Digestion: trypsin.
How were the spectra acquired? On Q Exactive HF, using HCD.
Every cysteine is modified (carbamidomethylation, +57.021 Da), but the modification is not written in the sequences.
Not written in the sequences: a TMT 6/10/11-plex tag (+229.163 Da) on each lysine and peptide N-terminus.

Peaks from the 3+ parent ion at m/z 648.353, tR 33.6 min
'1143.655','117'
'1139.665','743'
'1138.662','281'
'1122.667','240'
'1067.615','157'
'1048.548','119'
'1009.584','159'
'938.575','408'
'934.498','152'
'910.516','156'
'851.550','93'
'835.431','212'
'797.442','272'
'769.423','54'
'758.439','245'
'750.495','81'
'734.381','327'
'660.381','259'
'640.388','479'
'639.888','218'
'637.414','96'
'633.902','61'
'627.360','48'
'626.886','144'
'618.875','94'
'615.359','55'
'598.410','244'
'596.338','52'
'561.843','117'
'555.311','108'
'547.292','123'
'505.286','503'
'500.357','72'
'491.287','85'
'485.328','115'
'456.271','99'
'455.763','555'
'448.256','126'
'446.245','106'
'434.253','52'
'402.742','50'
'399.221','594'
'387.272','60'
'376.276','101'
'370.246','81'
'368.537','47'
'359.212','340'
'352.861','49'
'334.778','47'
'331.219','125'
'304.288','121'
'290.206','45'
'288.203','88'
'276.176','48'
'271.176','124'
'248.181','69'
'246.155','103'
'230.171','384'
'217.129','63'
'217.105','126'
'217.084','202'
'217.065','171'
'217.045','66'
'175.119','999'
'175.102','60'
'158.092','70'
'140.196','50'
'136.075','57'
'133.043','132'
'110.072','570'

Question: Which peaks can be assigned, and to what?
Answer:
* 175.12 = y1 +R
* 246.16 = y2 +A
* 734.38 = y6
* 835.43 = y7 +T
* 934.50 = y8 +V
* 1048.55 = y9 +N
* 485.33 = b3 +AIA
* 598.41 = b4 +L
* 758.44 = b5 +C
* 448.26 = b6²⁺ +H
* 505.29 = b7²⁺ +N
* 158.09 = y1-NH3
* 596.34 = b9-H2O²⁺
* 110.07 = immonium H
* 133.04 = immonium C(cam)
* 136.08 = immonium Y
* 230.17 = cleaved tag

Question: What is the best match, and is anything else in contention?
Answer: AIALCHNVTPVYEAR
Chance of being right: 99%

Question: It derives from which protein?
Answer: Probable phospholipid-transporting ATPase IIB (Atp9b, D4ABB8), residues 547 to 561.